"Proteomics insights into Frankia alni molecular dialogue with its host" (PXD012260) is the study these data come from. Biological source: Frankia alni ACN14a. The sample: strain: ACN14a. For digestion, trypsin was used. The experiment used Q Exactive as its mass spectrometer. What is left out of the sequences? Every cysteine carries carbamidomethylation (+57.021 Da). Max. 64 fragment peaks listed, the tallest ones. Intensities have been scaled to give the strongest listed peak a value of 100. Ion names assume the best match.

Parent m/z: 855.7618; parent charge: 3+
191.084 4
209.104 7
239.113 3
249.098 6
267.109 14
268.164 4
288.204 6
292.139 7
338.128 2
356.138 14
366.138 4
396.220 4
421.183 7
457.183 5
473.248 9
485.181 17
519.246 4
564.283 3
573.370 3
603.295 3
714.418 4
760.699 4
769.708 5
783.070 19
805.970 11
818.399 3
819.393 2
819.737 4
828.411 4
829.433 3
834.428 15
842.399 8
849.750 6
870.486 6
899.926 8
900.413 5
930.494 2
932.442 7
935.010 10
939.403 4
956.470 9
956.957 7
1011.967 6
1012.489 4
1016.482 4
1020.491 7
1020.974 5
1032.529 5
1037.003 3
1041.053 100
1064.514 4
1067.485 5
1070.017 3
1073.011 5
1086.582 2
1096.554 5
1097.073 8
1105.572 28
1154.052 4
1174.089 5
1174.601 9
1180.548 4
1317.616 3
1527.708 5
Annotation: 1041.053: y19++ | 1105.572: y20++ | 783.070: y21+++ | 485.181: b4 | 834.428: precursor-CH4SO+++ | 267.109: int(HE) | 356.138: b3 | 805.970: y15++ | 935.010: y17++ | 1174.601: y21++ M+1 | 421.183: b4-CH4SO | 292.139: b3-CH4SO | 932.442: b17++ | 209.104: int(AH) | 849.750: precursor-H2O+++ | 249.098: int(HE-H2O) | 288.204: y2 | 870.486: y16++ | 457.183: a4 | 1174.089: y21++ | 1096.554: y20-H2O++ | 1032.529: y19-NH3++ | 191.084: a2 | 573.370: y5 | 239.113: int(HE-CO) | 1086.582: y10 | 338.128: b3-H2O
What it could be:
  M(ox)AHEPDEELRIAAGQQAEITALR (confidence 90%)
Modifications: oxidation on M1 | Formula: C107H177N33O38S | Error: -0.7 ppm | Bond coverage: 10 of 22 | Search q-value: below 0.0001 | Source protein: Probable allantoicase (alc, Q0RQQ6) | Location: 499-521 | Taxon: Frankia alni | Measured neutral mass: 2564.264 Da | Order not fixed by the main ion series: M1-A2, P5-D6, L9-A13, G14-A17, I19-A21, L22-R23